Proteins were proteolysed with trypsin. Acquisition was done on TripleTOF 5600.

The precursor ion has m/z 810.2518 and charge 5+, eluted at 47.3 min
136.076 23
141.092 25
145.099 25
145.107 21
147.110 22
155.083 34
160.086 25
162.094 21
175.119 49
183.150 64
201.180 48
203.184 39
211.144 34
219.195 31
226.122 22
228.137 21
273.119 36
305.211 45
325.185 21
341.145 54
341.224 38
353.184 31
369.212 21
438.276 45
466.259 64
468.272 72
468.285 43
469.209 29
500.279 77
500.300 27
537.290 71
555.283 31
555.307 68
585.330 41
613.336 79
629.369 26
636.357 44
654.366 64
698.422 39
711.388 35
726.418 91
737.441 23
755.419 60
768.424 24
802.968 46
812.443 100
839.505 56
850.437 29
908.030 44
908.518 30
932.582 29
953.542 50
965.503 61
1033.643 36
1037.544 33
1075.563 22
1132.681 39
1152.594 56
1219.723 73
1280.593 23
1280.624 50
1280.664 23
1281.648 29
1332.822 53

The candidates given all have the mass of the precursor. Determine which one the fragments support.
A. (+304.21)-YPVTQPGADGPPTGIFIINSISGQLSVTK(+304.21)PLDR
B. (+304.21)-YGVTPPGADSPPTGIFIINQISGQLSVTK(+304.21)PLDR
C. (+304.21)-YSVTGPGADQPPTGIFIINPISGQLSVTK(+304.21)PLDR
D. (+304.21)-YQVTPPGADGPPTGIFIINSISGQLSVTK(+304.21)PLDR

C - (+304.21)-YSVTGPGADQPPTGIFIINPISGQLSVTK(+304.21)PLDR. Looking at matched b and y ions, we get 9 for A, 9 for B, 17 for C and 9 for D.

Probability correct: 0.99
Peak labels:
136.076 → imm(Y)
175.119 → y1
183.150 → internal PI-CO
211.144 → internal PI
273.119 → y2-NH3
305.211 → cleaved tag
325.185 → internal INP
341.145 → internal DQP
369.212 → internal PTGI
468.272 → b1
500.279 → y4
537.290 → b2-H2O
555.307 → b2
636.357 → b3-H2O
654.366 → b3
755.419 → b4
802.968 → y12 2+
812.443 → b5
908.030 → y14 2+
932.582 → y5
1033.643 → y6
1037.544 → b8
1132.681 → y7
1152.594 → b9
1219.723 → y8
1280.624 → b10
1332.822 → y9